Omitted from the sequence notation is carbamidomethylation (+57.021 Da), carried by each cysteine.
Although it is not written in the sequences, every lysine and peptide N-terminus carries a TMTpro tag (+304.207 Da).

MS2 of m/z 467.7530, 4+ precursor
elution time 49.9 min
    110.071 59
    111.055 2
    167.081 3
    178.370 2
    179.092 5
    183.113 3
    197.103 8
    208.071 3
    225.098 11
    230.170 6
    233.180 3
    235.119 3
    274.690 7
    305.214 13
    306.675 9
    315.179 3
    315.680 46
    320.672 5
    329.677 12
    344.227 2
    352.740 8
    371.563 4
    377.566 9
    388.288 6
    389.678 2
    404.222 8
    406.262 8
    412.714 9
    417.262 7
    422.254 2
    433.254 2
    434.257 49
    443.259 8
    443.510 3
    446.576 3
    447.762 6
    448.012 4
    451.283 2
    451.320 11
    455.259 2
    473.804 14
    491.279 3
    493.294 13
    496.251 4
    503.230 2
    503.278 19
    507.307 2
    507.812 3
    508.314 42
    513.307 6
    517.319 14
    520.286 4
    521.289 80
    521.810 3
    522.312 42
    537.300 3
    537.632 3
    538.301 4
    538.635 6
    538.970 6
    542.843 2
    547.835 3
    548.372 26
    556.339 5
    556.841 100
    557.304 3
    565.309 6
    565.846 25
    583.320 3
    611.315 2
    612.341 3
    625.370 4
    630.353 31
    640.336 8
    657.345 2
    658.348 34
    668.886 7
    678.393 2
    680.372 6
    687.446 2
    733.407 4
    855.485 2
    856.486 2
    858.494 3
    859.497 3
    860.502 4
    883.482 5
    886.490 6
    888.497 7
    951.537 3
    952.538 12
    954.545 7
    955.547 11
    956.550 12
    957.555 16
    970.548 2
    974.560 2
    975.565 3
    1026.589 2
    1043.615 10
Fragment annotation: H immonium (110.071) | internal SH-CO (197.103) | internal SH (225.098) | internal HP (235.119) | y2++ (274.690) | tag ion (305.214) | b3-H2O++ (320.672) | b3++ (329.677) | y3-NH3++ (344.227) | y3++ (352.740) | y7+++ (404.222) | a1+ (406.262) | b5-H3PO4++ (412.714) | y4++ (417.262) | b1+ (434.257) | parent-H3PO4++++ (443.259) | parent-H3PO4++++ iso1 (443.510) | y1+ (451.320) | y5++ (473.804) | a2+ (493.294) | b2-H2O+ (503.278) | y6-H3PO4++ (508.314) | b2+ (521.289) | y2+ (548.372) | y7-H3PO4++ (556.841) | y6++ (557.304) | y8-H3PO4++ (625.370) | a3+ (630.353) | b3-H2O+ (640.336) | b3+ (658.348) | y9-H3PO4++ (668.886) | y3-NH3+ (687.446)
Interpretation: ESHPS[+79.9663]LERPK
Reliability: 0.99
Elemental formula: C66[13C]14H133N18[15N]4O26P; Monoisotopic mass: 1866.9850 Da; Mass error: -1.1 ppm; Share of listed intensity explained: 60%; Cleavages seen: 9 of 9; From protein: Glutamate-rich protein 5 (Erich5, Q8K0S2); Position in protein: 58-67; Protein's organism: Mus musculus; Precursor neutral mass: 1866.983 Da; Residues whose order the peaks leave open: none

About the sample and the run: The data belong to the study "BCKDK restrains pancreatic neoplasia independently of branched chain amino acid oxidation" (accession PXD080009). The sample was obtained from Mus musculus. Protein cleavage by trypsin. Acquired on Orbitrap Fusion Lumos with HCD.